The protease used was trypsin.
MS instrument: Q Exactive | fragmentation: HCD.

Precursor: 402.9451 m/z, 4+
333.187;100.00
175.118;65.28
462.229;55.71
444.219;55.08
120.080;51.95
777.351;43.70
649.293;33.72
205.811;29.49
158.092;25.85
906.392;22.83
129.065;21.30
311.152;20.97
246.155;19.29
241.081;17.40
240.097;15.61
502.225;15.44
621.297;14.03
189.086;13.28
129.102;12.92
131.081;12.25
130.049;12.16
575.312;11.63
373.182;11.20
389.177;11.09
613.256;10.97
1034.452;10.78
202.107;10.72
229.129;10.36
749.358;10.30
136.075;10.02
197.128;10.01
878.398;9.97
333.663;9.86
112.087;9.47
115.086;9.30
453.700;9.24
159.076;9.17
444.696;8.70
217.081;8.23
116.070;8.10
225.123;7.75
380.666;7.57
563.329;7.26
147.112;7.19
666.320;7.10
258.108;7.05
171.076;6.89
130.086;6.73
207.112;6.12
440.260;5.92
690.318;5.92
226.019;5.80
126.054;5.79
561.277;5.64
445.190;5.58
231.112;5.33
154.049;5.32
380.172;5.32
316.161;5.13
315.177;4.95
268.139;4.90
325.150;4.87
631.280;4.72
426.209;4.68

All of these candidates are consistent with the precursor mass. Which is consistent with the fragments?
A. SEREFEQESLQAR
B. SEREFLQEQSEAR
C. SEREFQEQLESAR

Which one? C, SEREFQEQLESAR. Tally of matched b and y ions: 9 for A, 8 for B and 15 for C.

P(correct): 99%
Annotation: 333.187: y3, 175.118: y1, 462.229: y4, 444.219: y4-H2O, 120.080: F immonium, 777.351: b6, 649.293: b5, 158.092: y1-NH3, 906.392: b7, 246.155: y2, 240.097: int(QE-H2O), 502.225: b4, 621.297: a5, 189.086: a2, 131.081: int(SA-CO), 575.312: y5, 373.182: b3, 389.177: b6++, 1034.452: b8, 229.129: y2-NH3, 749.358: a6, 878.398: a7, 112.087: R-NH3 immonium, 453.700: b7++, 159.076: int(SA), 444.696: b7-H2O++, 217.081: b2, 380.666: b6-NH3++, 258.108: int(QE), 561.277: int(REFQ), 445.190: b7-NH3++, 380.172: b6-H2O++, 316.161: y3-NH3, 315.177: y3-H2O, 325.150: b5++, 631.280: b5-H2O